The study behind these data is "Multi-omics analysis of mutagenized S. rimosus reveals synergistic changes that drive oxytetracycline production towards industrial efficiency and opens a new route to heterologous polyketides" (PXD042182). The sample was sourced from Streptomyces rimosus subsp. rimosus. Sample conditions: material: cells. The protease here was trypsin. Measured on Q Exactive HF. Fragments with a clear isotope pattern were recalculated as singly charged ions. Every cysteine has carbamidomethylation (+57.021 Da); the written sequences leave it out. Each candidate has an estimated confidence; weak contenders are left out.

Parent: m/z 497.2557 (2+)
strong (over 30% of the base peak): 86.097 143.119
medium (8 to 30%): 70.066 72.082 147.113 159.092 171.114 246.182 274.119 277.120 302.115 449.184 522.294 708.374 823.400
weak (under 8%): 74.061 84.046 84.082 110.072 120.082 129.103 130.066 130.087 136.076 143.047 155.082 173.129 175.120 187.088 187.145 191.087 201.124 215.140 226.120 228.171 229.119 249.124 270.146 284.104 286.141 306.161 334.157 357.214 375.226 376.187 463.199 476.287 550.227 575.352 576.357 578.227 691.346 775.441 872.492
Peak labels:
147.113: y1 +K
246.182: y2 +V
375.226: y3 +E
522.294: y4 +F
708.374: y5 +W
823.400: y6 +D
171.114: b2 +GL
286.141: b3 +D
129.103: y1-H2O
130.087: y1-NH3
228.171: y2-H2O
357.214: y3-H2O
691.346: y5-NH3
143.119: a2
201.124: internal LD-CO
229.119: internal LD
249.124: internal FE-CO
274.119: internal DW-CO
277.120: internal FE
302.115: internal DW
306.161: internal WF-CO
334.157: internal WF
376.187: internal FEV
449.184: internal DWF
463.199: internal WFE
578.227: internal DWFE
72.082: imm. V
84.046: imm. E-H2O
84.082: imm. K-NH3
86.097: imm. L/I
120.082: imm. F
159.092: imm. W
Putative peptide: GLDWFEVK
Confidence: 99%
PTMs: none | Intensity explained: 87% | Bonds covered: 6 of 7 | From protein: Dodecin family protein (SRIMR7_05210, A0ABY3YV47) | Location: 36-43 | Species: Streptomyces rimosus | Precursor neutral mass: 992.497 Da